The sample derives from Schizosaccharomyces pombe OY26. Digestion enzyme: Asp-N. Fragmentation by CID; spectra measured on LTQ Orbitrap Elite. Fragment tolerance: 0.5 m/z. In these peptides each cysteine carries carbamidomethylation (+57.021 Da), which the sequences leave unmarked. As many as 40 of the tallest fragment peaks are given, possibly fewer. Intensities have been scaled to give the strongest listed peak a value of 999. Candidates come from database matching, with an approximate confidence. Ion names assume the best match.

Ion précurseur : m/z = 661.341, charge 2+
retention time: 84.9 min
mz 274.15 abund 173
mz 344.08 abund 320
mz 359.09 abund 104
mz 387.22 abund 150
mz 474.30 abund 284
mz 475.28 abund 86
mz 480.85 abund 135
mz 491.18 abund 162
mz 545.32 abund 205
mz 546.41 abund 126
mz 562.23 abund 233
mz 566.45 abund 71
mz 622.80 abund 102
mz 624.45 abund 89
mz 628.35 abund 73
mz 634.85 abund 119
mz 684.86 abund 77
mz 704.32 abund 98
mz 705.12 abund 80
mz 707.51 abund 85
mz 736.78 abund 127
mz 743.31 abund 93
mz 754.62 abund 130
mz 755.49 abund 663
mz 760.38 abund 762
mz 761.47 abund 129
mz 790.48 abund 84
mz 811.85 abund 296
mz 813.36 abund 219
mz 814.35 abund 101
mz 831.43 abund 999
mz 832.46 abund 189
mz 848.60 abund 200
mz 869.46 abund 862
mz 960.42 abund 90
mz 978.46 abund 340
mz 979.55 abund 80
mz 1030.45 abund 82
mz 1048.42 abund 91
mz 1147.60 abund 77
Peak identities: 274.15 y2+ +VR | 387.22 y3+ +I | 474.30 y4+ +S | 545.32 y5+ +A | 760.38 y7+ +TN | 831.43 y8+ +A | 978.46 y9+ +F | 344.08 b3+ +DDL | 491.18 b4+ +F | 562.23 b5+ +A | 1048.42 b10+ | 1147.60 b11+ +V | 480.85 y9-H2O++ | 1030.45 b10-H2O+ | 475.28 y4+ iso1 | 761.47 y7+ iso1 | 832.46 y8+ iso1 | 979.55 y9+ iso1
Likeliest peptide: DDLFATNASIVR (confidence 99%)
Mods: none | Chemical formula: C57H92N16O20 | Theoretical neutral mass: 1320.6674 Da | Share of listed intensity explained: 54% | Bond coverage: 8 of 11 | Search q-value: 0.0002 | Taxon: Schizosaccharomyces pombe | Precursor neutral mass: 1320.667 Da